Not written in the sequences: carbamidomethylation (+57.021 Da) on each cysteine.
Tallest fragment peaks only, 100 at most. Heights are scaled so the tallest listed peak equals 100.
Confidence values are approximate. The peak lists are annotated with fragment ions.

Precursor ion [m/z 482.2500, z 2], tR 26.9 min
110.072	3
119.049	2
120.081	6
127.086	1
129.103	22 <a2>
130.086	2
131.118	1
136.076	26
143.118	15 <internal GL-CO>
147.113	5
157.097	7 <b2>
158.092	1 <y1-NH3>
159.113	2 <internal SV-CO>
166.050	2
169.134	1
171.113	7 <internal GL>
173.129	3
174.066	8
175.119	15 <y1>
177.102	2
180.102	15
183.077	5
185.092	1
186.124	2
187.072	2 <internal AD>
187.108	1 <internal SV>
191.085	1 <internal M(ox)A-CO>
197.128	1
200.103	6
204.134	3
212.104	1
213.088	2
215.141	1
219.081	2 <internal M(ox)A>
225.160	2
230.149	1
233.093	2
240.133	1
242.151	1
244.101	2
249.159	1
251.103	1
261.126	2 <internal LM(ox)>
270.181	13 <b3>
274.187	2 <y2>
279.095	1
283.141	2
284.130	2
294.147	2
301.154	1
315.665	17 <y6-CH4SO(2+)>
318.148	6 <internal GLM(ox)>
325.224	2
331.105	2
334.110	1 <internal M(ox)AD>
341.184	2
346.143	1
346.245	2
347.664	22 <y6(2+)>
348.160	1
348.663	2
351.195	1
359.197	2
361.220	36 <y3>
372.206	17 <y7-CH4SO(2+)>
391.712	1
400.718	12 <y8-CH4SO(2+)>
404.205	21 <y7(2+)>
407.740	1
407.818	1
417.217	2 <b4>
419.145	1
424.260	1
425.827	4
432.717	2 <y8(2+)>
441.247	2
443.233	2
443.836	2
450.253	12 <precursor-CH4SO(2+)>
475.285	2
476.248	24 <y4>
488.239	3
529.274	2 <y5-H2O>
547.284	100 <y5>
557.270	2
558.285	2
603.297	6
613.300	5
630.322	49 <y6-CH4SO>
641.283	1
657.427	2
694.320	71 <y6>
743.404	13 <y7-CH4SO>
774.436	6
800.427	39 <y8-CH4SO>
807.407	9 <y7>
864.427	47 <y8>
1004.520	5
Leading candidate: VGLM(ox)ADSVR, confident
PTMs: oxidation on M4; Monoisotopic mass: 962.4855 Da; Precursor mass error: -0.1 ppm; Observed mass: 962.485 Da

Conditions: The sample was obtained from Homo sapiens. Peptide fragmentation: HCD.